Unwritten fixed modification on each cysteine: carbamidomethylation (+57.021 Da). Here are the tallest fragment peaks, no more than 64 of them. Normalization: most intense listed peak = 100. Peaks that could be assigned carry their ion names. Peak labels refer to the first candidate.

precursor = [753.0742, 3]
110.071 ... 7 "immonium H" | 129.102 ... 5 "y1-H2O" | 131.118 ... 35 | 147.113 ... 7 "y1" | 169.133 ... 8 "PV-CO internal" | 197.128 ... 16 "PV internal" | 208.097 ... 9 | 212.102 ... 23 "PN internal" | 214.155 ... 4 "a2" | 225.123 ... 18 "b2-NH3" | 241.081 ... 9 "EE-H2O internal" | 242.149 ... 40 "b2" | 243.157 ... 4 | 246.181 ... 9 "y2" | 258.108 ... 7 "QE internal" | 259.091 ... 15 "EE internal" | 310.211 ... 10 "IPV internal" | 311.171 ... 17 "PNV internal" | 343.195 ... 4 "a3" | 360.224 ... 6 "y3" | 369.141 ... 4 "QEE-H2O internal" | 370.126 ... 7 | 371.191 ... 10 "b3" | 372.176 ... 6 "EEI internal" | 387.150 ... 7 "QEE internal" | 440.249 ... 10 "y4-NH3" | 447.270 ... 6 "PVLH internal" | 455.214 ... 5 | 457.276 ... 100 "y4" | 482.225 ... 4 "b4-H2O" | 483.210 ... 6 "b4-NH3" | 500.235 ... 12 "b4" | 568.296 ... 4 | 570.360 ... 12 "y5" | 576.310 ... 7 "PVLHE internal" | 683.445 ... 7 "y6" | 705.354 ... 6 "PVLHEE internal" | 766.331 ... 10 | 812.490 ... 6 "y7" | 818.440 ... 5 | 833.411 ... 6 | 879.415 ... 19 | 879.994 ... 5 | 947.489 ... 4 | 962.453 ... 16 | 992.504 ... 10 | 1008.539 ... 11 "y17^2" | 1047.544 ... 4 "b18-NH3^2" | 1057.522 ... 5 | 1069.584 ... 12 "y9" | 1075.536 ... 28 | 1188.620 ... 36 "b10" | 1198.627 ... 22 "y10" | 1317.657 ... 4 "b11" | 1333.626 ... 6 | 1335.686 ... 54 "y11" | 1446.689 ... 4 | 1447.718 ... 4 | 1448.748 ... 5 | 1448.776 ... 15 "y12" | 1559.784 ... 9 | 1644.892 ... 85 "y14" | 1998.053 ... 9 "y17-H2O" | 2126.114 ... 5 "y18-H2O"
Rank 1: LQEEIPVLHEEQELLPNVK
Certainty: 99%
Could also be: n/a
PTMs: none | Chemical formula: C101H165N25O33 | Calculated monoisotopic mass: 2256.2002 Da | Intensity explained: 77% | Measured neutral mass: 2256.201 Da

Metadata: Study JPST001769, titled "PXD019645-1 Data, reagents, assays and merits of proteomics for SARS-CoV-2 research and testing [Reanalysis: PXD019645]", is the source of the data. Digestion: trypsin. Instrument | Orbitrap Fusion Lumos.